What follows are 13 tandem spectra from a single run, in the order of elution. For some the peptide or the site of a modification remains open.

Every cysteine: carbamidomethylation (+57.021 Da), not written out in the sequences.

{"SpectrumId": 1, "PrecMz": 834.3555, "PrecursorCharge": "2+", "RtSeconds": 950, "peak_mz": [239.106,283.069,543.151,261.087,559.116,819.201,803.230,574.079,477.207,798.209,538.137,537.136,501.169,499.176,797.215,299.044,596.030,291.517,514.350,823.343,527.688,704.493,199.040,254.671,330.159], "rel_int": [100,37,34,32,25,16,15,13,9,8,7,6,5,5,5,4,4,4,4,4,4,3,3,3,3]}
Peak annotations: none made
Potential peptides: no peptide assigned
Neutral mass: 1666.696 Da

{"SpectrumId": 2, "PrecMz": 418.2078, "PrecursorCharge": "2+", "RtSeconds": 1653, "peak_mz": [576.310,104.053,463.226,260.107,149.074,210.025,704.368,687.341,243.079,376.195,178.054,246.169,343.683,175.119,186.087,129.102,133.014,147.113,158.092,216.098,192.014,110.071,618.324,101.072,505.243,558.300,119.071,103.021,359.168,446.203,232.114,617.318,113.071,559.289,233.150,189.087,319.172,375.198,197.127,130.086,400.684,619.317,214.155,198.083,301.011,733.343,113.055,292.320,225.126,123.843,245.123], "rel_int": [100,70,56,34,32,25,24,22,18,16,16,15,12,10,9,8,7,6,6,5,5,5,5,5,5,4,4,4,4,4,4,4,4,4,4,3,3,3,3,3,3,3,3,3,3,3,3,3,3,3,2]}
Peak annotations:
175.119,y1 +R
319.172,y3 +GS
376.195,y4 +G
463.226,y5 +S
232.114,y5 2+
576.310,y6 +L
704.368,y7 +Q
260.107,b2 +MQ
158.092,y1-NH3
245.123,y2-NH3
359.168,y4-NH3
446.203,y5-NH3
558.300,y6-H2O
559.289,y6-NH3
687.341,y7-NH3
343.683,y7-H2O 2+
243.079,b2-NH3
101.072,Imm-Q
104.053,Imm-M
Potential peptides:
#1 MQLSGGSR: 0.98
Modified residues: none | Neutral mass: 834.401 Da | Stretches of unproven order: G6-S7

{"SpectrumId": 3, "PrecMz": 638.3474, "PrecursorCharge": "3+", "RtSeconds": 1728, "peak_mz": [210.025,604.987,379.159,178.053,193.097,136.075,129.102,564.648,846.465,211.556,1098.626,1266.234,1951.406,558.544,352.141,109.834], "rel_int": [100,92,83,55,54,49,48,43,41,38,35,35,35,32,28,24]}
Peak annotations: none made
Potential peptides: no peptide assigned
Neutral mass: 1912.020 Da

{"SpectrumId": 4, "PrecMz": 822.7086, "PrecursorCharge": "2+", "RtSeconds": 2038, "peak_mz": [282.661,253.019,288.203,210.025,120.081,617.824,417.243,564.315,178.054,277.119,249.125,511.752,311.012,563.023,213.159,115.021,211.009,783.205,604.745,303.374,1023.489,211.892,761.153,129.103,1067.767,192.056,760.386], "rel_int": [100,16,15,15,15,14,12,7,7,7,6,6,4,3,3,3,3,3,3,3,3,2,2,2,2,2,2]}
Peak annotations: none made
Potential peptides: unidentified
Neutral mass: 1643.403 Da

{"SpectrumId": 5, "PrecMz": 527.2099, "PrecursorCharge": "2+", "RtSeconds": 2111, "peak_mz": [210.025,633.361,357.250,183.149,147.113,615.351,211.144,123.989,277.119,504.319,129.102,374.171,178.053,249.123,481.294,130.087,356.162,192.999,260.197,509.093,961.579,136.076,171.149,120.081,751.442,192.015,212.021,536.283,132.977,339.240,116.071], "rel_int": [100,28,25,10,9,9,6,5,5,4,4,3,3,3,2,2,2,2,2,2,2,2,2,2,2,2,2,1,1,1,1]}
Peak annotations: none made
Potential peptides: no peptide assigned
Neutral mass: 1052.405 Da

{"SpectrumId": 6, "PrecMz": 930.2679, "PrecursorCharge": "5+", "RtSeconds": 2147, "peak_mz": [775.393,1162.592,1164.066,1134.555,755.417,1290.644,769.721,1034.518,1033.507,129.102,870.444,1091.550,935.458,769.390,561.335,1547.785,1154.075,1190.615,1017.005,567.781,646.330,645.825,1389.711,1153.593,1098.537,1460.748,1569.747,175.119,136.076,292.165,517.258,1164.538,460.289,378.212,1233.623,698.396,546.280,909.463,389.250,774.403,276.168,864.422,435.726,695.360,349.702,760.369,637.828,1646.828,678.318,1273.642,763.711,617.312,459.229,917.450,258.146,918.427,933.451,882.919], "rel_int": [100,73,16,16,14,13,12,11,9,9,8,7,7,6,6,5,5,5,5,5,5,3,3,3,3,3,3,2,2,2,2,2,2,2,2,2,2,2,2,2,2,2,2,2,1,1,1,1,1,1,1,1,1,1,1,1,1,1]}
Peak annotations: none made
Potential peptides: unassigned
Neutral mass: 4646.303 Da

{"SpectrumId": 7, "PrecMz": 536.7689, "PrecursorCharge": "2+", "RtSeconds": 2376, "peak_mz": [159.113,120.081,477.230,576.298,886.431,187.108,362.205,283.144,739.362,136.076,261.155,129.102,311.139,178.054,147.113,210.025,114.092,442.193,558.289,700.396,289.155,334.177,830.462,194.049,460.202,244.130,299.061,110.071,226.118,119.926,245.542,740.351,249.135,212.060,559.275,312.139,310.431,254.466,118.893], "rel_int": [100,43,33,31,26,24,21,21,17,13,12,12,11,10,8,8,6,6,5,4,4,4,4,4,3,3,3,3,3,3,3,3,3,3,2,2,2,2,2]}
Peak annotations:
147.113,y1 +K
576.298,y5
739.362,y6 +Y
886.431,y7 +F
187.108,b2 +SV
334.177,b3 +F
129.102,y1-H2O
244.130,y2-H2O
558.289,y5-H2O
559.275,y5-NH3
159.113,a2
283.144,int. FY-CO
311.139,int. FY
120.081,Imm-F
136.076,Imm-Y
Potential peptides:
#1 SVFYSNIDK: 0.80
#2 something else: 0.20
Neutral mass: 1071.523 Da

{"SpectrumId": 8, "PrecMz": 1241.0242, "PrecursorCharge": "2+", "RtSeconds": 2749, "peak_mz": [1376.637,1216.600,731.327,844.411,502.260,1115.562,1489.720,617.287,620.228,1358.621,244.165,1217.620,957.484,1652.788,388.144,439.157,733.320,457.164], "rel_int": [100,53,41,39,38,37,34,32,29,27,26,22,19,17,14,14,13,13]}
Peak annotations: none made
Potential peptides: no confident match
Neutral mass: 2480.034 Da

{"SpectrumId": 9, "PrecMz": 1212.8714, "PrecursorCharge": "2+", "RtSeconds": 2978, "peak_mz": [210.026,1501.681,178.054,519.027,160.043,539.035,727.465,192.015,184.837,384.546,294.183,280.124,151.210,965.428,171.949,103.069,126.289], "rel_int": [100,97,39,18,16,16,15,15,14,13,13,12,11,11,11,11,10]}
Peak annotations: none made
Potential peptides: unidentified
Neutral mass: 2423.728 Da

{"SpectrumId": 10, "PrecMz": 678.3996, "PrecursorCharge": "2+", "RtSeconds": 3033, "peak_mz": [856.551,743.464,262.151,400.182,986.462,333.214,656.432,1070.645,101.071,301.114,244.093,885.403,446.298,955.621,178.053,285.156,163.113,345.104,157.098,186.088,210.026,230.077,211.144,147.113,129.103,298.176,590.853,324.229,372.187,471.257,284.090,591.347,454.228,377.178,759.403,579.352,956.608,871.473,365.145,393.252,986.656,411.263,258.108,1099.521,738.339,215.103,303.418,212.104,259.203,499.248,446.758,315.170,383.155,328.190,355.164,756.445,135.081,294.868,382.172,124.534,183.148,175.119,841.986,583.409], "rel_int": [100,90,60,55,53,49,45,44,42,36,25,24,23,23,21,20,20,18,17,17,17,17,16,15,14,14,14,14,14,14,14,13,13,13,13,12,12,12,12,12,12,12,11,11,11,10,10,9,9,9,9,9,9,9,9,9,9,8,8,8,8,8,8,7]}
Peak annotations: none made
Potential peptides: no peptide assigned
Neutral mass: 1354.785 Da

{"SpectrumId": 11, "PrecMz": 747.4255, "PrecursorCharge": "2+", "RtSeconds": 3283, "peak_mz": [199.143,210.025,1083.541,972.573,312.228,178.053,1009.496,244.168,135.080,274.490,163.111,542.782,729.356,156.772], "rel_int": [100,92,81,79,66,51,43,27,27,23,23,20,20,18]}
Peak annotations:
1083.541,y9
199.143,b2 +VV
312.228,b3 +I
Potential peptides:
#1 VVIVPTSLFYNNK: 0.70
#2 something else: 0.30
Neutral mass: 1492.836 Da

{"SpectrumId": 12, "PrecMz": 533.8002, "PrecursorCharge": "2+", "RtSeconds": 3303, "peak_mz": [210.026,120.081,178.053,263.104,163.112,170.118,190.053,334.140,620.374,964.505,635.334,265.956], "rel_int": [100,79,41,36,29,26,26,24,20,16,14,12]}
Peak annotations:
620.374,y6
263.104,b2 +FD
334.140,b3 +A
120.081,Imm-F
Potential peptides:
#1 FDAIAFALAK: 0.85
#2 something else: 0.15
Modified residues: none | Neutral mass: 1065.586 Da | Stretches of unproven order: F1-D2, A5-K10

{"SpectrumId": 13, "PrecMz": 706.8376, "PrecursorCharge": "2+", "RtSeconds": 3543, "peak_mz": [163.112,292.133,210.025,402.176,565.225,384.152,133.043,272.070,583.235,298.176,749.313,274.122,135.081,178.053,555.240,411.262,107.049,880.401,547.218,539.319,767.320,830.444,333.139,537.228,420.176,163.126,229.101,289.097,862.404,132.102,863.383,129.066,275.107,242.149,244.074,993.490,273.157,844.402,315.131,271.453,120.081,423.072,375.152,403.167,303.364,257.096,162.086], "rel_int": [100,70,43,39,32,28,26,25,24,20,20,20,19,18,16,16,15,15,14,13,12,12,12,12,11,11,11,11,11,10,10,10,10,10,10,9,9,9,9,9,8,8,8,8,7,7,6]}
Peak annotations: none made
Potential peptides: unknown
Neutral mass: 1411.661 Da

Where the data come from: The protease used was trypsin. Mass spectrometer Q Exactive, fragmentation HCD.